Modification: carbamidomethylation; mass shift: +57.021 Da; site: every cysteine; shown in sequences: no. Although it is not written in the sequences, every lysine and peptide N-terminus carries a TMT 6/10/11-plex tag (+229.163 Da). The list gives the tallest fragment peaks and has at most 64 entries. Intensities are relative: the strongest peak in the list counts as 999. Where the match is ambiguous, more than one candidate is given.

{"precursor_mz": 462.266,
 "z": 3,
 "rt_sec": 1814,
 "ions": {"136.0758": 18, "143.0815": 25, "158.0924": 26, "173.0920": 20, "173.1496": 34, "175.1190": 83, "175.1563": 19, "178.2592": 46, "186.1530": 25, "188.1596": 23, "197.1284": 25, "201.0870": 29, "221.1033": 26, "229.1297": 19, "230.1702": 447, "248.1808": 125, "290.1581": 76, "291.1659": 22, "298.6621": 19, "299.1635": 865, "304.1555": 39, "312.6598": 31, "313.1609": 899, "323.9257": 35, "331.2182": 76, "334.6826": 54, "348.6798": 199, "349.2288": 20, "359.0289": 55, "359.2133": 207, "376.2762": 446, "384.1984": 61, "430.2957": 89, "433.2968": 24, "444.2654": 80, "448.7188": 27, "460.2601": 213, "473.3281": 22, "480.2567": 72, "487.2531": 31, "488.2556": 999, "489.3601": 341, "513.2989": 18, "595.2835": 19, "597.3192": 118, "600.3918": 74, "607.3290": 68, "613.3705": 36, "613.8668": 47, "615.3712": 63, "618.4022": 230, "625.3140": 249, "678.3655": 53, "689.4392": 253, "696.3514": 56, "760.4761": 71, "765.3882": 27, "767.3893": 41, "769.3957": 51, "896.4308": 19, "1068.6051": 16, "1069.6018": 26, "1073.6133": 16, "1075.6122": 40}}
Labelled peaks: [(376.28, "y1"), (489.36, "y2"), (618.40, "y3"), (689.44, "y4"), (760.48, "y5"), (359.21, "b1"), (488.26, "b2"), (625.31, "b3"), (313.16, "b3^2"), (696.35, "b4"), (348.68, "b4^2"), (767.39, "b5"), (384.20, "b5^2"), (896.43, "b6"), (448.72, "b6^2"), (600.39, "y3-H2O"), (304.16, "b3-H2O^2"), (331.22, "a1"), (460.26, "a2"), (597.32, "a3"), (143.08, "AA internal"), (173.09, "AE-CO internal"), (201.09, "AE internal"), (230.17, "tag ion")]
What it could be:
#1 EEHAAELK (99%)
Modified residues: only the fixed ones | Explained intensity: 68% | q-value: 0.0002 | Precursor neutral mass: 1383.776 Da | Order not fixed by the main ion series: none

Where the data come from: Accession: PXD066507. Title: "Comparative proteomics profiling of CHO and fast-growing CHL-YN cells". Material from Cricetulus griseus was analysed. Recorded for this sample: tmt channels: CHO-K1-IgG cells, CHL-YN-IgG cells, lung tissue (triplicates); fraction: 12. The digest was prepared with trypsin. Instrument = Orbitrap Fusion Lumos; fragmentation = HCD.